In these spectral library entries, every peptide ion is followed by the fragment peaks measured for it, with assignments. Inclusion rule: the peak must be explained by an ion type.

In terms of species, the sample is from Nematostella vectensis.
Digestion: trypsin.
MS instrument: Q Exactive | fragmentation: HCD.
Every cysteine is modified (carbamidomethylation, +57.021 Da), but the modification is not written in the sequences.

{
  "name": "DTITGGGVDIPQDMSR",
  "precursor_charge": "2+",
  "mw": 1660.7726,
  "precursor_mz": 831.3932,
  "peak_mz": [175.119, 217.082, 312.156, 330.167, 393.192, 431.215, 584.269, 733.329, 846.412, 961.441, 1117.544, 1174.545, 1231.574, 1332.617],
  "RelativeIntensity": [9, 13, 24, 8, 14, 10, 7, 100, 29, 37, 13, 15, 31, 21],
  "ion": ["y1", "b2", "b3-H2O", "b3", "y3", "b4", "b7-H2O", "y6", "y7", "y8", "y10", "y11", "y12", "y13"]
}
Assignment confidence: 99%

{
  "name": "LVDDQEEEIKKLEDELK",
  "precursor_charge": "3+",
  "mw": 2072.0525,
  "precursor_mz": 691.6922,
  "peak_mz": [147.113, 185.165, 213.160, 216.098, 244.092, 260.198, 359.120, 371.227, 389.240, 488.161, 633.299, 743.396, 746.383, 751.895, 807.419, 815.925, 856.473, 873.446, 874.473, 921.948, 922.449, 930.956, 980.487, 980.991, 1002.579, 1373.744],
  "RelativeIntensity": [13, 85, 21, 3, 5, 11, 5, 6, 8, 8, 9, 3, 11, 6, 8, 14, 6, 19, 12, 9, 13, 100, 16, 22, 10, 3],
  "ion": ["y1", "a2", "b2", "internal-DQ-CO", "internal-DQ", "y2", "internal-DDQ", "y3-H2O", "y3", "internal-DDQE", "y5", "y12-NH3²⁺", "y6", "y12²⁺", "y13-NH3²⁺", "y13²⁺", "y7-H2O", "y14²⁺", "y7", "y15-H2O²⁺", "y15-NH3²⁺", "y15²⁺", "y16²⁺", "y16²⁺ M+1", "y8", "y11"]
}
Assignment confidence: 99%

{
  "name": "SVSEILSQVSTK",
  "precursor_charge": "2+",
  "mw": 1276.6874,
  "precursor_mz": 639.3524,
  "peak_mz": [101.071, 102.055, 129.102, 130.086, 147.113, 159.113, 187.108, 248.160, 256.129, 330.164, 335.192, 385.171, 403.182, 434.262, 649.351, 744.430, 762.435, 875.519, 1091.590],
  "RelativeIntensity": [12, 13, 23, 7, 16, 100, 46, 8, 7, 13, 18, 15, 12, 10, 30, 13, 38, 20, 23],
  "ion": ["Imm-Q", "Imm-E", "y1-H2O", "y1-NH3", "y1", "a2", "b2", "y2", "b3-H2O", "internal-SEI", "y3", "b4-H2O", "b4", "y4", "y6", "y7-H2O", "y7", "y8", "y10"]
}
Assignment confidence: 99%

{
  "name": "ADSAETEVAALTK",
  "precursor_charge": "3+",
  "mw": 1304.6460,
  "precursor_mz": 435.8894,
  "peak_mz": [102.055, 115.087, 129.102, 130.086, 143.081, 143.118, 147.113, 157.133, 159.076, 171.113, 185.128, 187.071, 201.087, 203.102, 213.087, 230.150, 231.098, 242.150, 248.160, 256.092, 256.165, 270.108, 274.102, 288.118, 327.128, 343.234, 345.140, 357.213, 361.244, 432.281, 456.172, 474.182, 503.318, 557.218, 575.230, 602.387, 686.265, 731.425, 832.474],
  "RelativeIntensity": [75, 15, 35, 19, 10, 20, 51, 9, 53, 24, 9, 39, 9, 9, 23, 18, 20, 22, 73, 27, 10, 8, 15, 11, 15, 9, 8, 11, 35, 56, 9, 9, 100, 12, 7, 65, 16, 11, 7],
  "ion": ["Imm-E", "internal-AA-CO", "y1-H2O", "y1-NH3", "internal-AA", "internal-VA-CO", "y1", "internal-AL-CO", "a2", "internal-VA", "internal-AL", "b2", "internal-AE", "internal-ET-CO", "internal-ET-H2O", "y2-H2O", "internal-ET", "internal-VAA", "y2", "b3-H2O", "internal-AAL", "internal-SAE-H2O", "b3", "internal-SAE", "b4-H2O", "y3-H2O", "b4", "y7-H2O²⁺", "y3", "y4", "b5-H2O", "b5", "y5", "b6-H2O", "b6", "y6", "b7-H2O", "y7", "y8"]
}
Assignment confidence: 99%

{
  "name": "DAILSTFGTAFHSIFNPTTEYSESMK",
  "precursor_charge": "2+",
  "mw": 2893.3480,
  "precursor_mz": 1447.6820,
  "peak_mz": [282.145, 300.155, 365.184, 413.240, 581.260, 744.319, 873.373, 974.412, 1172.516, 1198.059, 1198.557, 1241.557, 1261.619, 1286.559, 1298.111, 1348.642, 1390.170, 1433.619, 1438.668, 1443.731, 1461.733, 1608.791, 1633.756, 1722.861, 1770.797, 1917.857, 1920.949, 1988.906, 2146.948],
  "RelativeIntensity": [33, 63, 40, 24, 48, 37, 22, 22, 100, 10, 22, 20, 30, 42, 12, 33, 20, 47, 57, 31, 26, 42, 57, 74, 46, 28, 12, 27, 21],
  "ion": ["b3-H2O", "b3", "y3", "b4", "y5", "y6", "y7", "y8", "y10", "y21²⁺", "y21²⁺ M+1", "y22²⁺", "b12", "y11", "y23²⁺", "b13", "y25²⁺", "y12", "parent-H2O²⁺", "b14-H2O", "b14", "b15", "y14", "b16", "y15", "y16", "b18", "y17", "y19"]
}
Assignment confidence: 99%

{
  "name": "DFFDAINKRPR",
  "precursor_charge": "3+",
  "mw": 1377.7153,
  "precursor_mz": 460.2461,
  "peak_mz": [120.081, 157.134, 175.119, 185.129, 235.108, 263.103, 272.172, 334.140, 335.707, 392.251, 419.256, 427.769, 476.278, 476.770, 485.283, 549.810, 550.304, 558.817, 632.355, 653.383, 670.409],
  "RelativeIntensity": [71, 8, 6, 3, 94, 16, 6, 2, 5, 4, 4, 63, 3, 6, 50, 4, 11, 100, 6, 4, 2],
  "ion": ["Imm-F", "internal-AI-CO", "y1", "internal-AI", "a2", "b2", "y2", "internal-FDA", "y5²⁺", "y6²⁺", "y7-NH3²⁺", "y7²⁺", "y8-H2O²⁺", "y8-NH3²⁺", "y8²⁺", "y9-H2O²⁺", "y9-NH3²⁺", "y9²⁺", "y10²⁺", "y5-NH3", "y5"]
}
Assignment confidence: 99%